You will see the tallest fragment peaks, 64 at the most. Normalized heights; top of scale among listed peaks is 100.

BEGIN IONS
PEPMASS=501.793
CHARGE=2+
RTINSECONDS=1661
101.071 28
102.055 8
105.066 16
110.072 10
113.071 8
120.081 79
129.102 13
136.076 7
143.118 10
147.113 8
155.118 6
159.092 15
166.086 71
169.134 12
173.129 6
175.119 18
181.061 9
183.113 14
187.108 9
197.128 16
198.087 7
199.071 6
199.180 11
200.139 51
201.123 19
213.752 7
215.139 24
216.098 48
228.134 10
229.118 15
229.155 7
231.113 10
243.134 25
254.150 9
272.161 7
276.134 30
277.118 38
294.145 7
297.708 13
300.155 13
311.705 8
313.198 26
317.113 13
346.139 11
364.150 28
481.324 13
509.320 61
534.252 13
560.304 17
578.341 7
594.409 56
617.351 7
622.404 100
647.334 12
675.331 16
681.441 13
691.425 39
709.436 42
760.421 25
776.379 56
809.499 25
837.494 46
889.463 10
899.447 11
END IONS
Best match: VGRPVISQF
Reliability: almost certain, 99%
Also possible: none
Elemental formula: C46H75N13O12 | Calculated monoisotopic mass: 1001.5658 Da | From protein: Protein translocase subunit SecA (secA, Q5ZVH7) | Observed mass: 1001.571 Da | Peptide ends: one end was not made by the enzyme | Order not shown by the fragments: V1-R3, P4-V5
Assigned peaks: b_6+ 622.40 | imm(F) 120.08 | y_1+ 166.09 | b_5+ 509.32 | a_6+ 594.41 | int(SQ) 216.10 | b_8+ 837.49 | b_7+ 709.44 | b_7-H2O+ 691.43 | y_2-NH3+ 277.12 | y_2-H2O+ 276.13 | imm(Q) 101.07 | y_3-NH3+ 364.15 | b_3+ 313.20 | a_8+ 809.50 | int(IS) 201.12 | int(PV) 197.13 | int(IS-H2O) 183.11 | a_2+ 129.10 | a_7+ 681.44 | a_5+ 481.32 | int(PV-CO) 169.13 | b_6++ 311.71 | y_2+ 294.15 | int(SQ-H2O) 198.09 | int(IS-CO) 173.13

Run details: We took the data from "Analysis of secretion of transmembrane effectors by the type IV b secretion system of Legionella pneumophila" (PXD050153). The sample material stems from Legionella pneumophila. enzyme=trypsin. Tandem mass spectra were obtained on Q Exactive by means of HCD fragmentation.